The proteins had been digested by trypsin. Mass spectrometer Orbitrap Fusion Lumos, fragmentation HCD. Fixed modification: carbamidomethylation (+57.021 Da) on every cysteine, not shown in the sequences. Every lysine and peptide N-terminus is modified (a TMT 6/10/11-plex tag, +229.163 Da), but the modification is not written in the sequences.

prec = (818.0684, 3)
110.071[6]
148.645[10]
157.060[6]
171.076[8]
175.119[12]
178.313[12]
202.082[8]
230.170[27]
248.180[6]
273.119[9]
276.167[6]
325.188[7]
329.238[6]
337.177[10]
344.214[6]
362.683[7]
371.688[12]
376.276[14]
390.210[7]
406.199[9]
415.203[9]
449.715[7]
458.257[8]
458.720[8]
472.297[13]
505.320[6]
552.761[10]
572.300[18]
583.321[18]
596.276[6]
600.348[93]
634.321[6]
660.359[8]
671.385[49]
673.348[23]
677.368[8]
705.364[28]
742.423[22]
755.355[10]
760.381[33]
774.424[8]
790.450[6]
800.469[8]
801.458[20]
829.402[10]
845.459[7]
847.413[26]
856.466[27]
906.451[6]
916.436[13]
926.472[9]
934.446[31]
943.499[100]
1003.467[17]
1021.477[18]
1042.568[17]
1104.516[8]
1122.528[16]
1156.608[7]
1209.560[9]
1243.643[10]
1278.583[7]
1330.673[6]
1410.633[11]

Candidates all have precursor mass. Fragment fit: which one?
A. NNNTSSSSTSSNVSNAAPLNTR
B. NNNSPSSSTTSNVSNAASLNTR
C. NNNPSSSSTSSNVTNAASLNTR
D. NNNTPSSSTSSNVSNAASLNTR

Option A: NNNTSSSSTSSNVSNAAPLNTR. Looking at matched b and y ions, we get 23 for A, 6 for B, 6 for C and 7 for D.

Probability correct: 99%
Peak assignments: 175.119 = y1; 276.167 = y2; 390.210 = y3; 600.348 = y5; 671.385 = y6; 742.423 = y7; 856.466 = y8; 943.499 = y9; 1042.568 = y10; 1156.608 = y11; 1243.643 = y12; 1330.673 = y13; 344.214 = b1; 458.257 = b2; 572.300 = b3; 673.348 = b4; 760.381 = b5; 847.413 = b6; 934.446 = b7; 1021.477 = b8; 1122.528 = b9; 1209.560 = b10; 1410.633 = b12; 583.321 = y5-NH3; 926.472 = y9-NH3; 829.402 = b6-H2O; 916.436 = b7-H2O; 1003.467 = b8-H2O; 1104.516 = b9-H2O; 1278.583 = b11-H2O; 906.451 = a7; 202.082 = internal SN; 273.119 = internal SNA; 325.188 = internal PLN; 230.170 = cleaved tag